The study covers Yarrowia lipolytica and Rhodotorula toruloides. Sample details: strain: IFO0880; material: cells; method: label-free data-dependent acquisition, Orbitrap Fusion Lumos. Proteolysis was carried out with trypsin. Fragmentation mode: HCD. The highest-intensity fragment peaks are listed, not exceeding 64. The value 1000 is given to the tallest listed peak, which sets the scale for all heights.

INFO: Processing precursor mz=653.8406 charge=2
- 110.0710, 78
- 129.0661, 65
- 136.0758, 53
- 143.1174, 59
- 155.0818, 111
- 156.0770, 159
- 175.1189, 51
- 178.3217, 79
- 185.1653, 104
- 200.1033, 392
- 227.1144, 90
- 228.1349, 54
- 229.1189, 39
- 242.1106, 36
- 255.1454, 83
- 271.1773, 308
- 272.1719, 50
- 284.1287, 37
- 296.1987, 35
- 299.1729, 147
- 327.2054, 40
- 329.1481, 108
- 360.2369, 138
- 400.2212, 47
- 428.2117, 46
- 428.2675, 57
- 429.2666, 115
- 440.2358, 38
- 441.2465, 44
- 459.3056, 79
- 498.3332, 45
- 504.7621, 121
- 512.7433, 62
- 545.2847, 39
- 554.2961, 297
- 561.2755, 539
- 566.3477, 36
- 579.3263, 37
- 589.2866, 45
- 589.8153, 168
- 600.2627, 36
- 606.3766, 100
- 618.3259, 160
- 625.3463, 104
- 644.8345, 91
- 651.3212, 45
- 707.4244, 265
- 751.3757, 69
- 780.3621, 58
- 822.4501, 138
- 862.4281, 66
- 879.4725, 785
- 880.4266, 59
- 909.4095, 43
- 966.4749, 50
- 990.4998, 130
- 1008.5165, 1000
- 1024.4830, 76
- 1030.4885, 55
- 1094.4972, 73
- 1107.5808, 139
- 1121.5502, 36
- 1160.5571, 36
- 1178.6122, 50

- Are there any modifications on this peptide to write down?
  None to report.

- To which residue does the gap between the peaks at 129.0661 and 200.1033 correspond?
  Subtraction gives 71.0372, which matches the residue mass of alanine (A) (71.0371).

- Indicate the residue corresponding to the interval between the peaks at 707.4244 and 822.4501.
  The interval measures 115.0257 and matches aspartate (D), residue mass 115.0269.

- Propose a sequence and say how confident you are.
  AGAVEGDTFVGRK
Posterior probability: 99%
Next best: none

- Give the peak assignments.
  b2	129.0661
b3	200.1033
internal-GAV	228.1349
internal-VE	229.1189
a4	271.1773
b4	299.1729
y3	360.2369
a5	400.2212
b5	428.2117
y8^2+	440.2358
y4	459.3056
y9^2+	504.7621
y10-18^2+	545.2847
y10^2+	554.2961
y11^2+	589.8153
b7	600.2627
y5	606.3766
y12^2+	618.3259
p-18^2+	644.8345
y6	707.4244
y7	822.4501
y8	879.4725
y9-18	990.4998
y9	1008.5165
y10	1107.5808
y11	1178.6122